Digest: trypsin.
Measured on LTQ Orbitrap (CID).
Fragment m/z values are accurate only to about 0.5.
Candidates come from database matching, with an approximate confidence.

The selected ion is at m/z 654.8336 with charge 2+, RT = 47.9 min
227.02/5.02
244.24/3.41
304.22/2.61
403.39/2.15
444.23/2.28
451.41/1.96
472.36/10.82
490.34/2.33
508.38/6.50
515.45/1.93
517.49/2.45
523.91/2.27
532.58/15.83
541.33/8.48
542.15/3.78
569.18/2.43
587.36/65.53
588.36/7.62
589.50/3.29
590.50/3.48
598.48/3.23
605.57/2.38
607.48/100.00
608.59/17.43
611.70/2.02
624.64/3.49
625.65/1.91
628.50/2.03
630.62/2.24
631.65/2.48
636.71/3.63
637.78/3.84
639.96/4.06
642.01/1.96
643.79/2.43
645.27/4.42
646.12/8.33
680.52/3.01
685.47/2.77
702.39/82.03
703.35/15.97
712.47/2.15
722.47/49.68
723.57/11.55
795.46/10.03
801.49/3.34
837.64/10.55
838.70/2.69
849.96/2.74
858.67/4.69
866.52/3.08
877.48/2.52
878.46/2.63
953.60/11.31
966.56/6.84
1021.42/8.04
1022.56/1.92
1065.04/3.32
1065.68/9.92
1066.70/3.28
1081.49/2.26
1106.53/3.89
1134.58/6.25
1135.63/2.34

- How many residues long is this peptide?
  A total of 11 residues.

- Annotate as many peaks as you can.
  451.41: y3 +YLR
508.38: y4 +G
607.48: y5 +V
722.47: y6 +D
837.64: y7 +D
966.56: y8 +E
1065.68: y9 +V
244.24: b2 +SR
472.36: b4 +VE
587.36: b5 +D
702.39: b6 +D
801.49: b7 +V
1021.42: b9 +GY
1134.58: b10 +L
490.34: y4-H2O
590.50: y5-NH3
646.12: prec-H2O++
588.36: b5 M+1
608.59: y5 M+1
703.35: b6 M+1
723.57: y6 M+1
838.70: y7 M+1
1022.56: b9 M+1
1066.70: y9 M+1
1135.63: b10 M+1

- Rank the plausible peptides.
  1. SRVEDDVGYLR, 99%

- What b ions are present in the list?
  b2, b4, b5, b6, b7, b9 and b10.

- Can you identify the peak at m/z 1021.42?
  It is b9 at m/z 1021.42: the first 9 residues (SRVEDDVGY), charge 1+.